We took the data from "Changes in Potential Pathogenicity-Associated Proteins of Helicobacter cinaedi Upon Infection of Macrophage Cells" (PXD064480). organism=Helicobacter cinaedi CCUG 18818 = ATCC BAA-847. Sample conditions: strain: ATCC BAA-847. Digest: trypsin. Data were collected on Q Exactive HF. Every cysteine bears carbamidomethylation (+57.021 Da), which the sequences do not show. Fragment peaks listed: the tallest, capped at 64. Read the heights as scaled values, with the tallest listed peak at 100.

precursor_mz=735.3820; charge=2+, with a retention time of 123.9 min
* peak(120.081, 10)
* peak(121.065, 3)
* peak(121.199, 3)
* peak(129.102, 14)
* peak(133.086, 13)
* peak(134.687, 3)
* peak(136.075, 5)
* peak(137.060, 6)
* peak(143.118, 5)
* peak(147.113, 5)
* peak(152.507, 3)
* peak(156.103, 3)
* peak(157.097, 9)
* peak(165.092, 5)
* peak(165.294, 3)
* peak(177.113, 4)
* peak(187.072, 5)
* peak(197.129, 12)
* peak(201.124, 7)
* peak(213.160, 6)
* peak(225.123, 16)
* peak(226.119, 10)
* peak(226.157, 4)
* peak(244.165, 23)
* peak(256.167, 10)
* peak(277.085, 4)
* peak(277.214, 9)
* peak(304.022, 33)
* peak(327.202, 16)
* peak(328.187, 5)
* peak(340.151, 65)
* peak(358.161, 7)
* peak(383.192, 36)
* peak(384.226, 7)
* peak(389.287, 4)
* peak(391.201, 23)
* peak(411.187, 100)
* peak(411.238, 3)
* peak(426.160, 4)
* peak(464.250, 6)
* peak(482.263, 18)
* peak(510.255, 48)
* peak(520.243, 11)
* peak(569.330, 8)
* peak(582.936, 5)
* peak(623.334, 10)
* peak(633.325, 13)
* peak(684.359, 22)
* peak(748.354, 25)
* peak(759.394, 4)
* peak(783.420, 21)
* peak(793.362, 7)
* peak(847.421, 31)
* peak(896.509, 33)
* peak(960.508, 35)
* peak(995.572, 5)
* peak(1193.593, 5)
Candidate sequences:
1. [Gln->pyro-Glu]-QLDAVLVDIEM[Oxidation]PK, 0.99
Theoretical neutral mass: 1468.7483 Da; Error: +0.8 ppm; Explained intensity: 76%; Bond coverage: 11 of 12; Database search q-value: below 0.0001; Source protein: histidine kinase (cheA, A0AAI8QHY6); Protein positions: 709-721; Protein's organism: Helicobacter cinaedi; Measured neutral mass: 1468.749 Da
Peak annotations: y1 147.113, y2 244.165, y3 391.201, y4 520.243, y5 633.325, y6 748.354, y7 847.421, y8 960.508, b2 225.123, b3 340.151, b4 411.187, b5 510.255, b6 623.334, y1-H2O 129.102, y3-CH4SO 327.202, y5-CH4SO 569.330, y6-CH4SO 684.359, y7-CH4SO 783.420, y8-CH4SO 896.509, y9-CH4SO 995.572, a2 197.129, a4 383.192, a5 482.263, int. DA 187.072, int. VL 213.160, int. EM[Oxidation] 277.085, int. LVD 328.187, int. DIE 358.161